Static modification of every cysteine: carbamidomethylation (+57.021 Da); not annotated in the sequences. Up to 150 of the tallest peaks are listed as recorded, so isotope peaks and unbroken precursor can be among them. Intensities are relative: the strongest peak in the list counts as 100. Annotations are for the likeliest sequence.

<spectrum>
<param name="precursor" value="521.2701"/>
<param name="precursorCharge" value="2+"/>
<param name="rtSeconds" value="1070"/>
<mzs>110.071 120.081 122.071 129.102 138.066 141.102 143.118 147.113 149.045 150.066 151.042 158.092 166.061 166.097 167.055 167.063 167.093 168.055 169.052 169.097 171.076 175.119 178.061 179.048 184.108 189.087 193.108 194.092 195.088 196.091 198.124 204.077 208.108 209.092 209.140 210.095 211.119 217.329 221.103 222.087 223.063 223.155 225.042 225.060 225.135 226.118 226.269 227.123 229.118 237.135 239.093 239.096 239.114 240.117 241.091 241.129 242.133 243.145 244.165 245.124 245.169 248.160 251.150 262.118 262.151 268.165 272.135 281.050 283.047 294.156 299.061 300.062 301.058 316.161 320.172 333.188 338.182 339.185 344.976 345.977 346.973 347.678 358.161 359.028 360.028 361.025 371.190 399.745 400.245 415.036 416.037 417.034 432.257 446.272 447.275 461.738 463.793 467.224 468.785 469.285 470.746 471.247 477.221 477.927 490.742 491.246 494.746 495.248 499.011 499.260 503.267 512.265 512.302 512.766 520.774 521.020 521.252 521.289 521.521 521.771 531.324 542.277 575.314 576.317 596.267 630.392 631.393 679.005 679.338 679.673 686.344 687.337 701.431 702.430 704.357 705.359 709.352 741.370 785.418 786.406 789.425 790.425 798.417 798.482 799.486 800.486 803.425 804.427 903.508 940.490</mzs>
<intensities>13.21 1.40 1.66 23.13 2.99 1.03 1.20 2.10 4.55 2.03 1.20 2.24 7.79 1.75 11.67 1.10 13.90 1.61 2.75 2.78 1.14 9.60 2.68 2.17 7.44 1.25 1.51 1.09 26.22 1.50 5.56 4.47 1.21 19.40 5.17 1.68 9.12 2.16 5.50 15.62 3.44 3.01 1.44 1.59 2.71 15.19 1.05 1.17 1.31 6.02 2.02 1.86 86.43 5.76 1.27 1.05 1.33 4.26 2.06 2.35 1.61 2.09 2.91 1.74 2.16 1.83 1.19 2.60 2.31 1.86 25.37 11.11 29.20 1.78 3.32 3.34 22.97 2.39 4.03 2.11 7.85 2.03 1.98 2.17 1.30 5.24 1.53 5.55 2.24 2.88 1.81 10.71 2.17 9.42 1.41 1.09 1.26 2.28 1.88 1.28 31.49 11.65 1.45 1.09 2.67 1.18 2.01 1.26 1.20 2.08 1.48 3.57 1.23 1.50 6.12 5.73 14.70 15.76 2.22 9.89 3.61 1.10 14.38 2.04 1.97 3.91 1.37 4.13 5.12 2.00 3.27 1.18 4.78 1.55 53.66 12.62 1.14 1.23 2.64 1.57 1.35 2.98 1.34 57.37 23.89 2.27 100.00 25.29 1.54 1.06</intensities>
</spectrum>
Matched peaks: y1 at 175.119, y2 at 262.151, y3 at 333.188, y4 at 446.272, y5 at 575.314, y6 at 704.357, y7 at 803.425, y8 at 940.490, y8^2 at 470.746, b2 at 239.114, b3 at 338.182, b4 at 467.224, b5 at 596.267, b6 at 709.352, y1-NH3 at 158.092, y2-NH3 at 245.124, y3-NH3 at 316.161, y6-H2O at 686.344, y6-NH3 at 687.337, y7-H2O at 785.418, y7-NH3 at 786.406, y8-H2O^2 at 461.738, b2-H2O at 221.103, b3-H2O at 320.172, a2 at 211.119, parent-H2O^2 at 512.265, internal HV-CO at 209.140, internal VE at 229.118, internal HV at 237.135, internal VEE at 358.161, internal VEEL at 471.247, imm(H) at 110.071, b2 iso1 at 240.117, b3 iso1 at 339.185, y4 iso1 at 447.275, parent-H2O^2 iso1 at 512.766, y5 iso1 at 576.317, y6 iso1 at 705.359, y7 iso1 at 804.427
Candidate peptides:
* THVEELASR: 99%
PTMs: none
Formula: C43H72N14O16
Monoisotopic mass: 1040.5251 Da
Precursor error: +0.6 ppm
Intensity explained: 46%
Protein match: Phosphoacetylglucosamine mutase (A0A0F7SHR8)
Position in protein: 566-574
Taxon: Phaffia rhodozyma
Observed mass: 1040.526 Da

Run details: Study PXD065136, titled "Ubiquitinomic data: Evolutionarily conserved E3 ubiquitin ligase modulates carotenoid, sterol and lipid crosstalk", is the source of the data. The sample was taken from Phaffia rhodozyma. The study asks how the E3 ubiquitin ligase PTR1 regulates carotenoid, sterol and lipid metabolism in the astaxanthin-producing yeast Xanthophyllomyces dendrorhous. Ubiquitinated peptides from wild-type strain CBS 6938 cells were compared with those from a PTR1-disrupted mutant. Proteins were digested with trypsin. MS2 spectra: HCD, acquired on Q Exactive HF-X.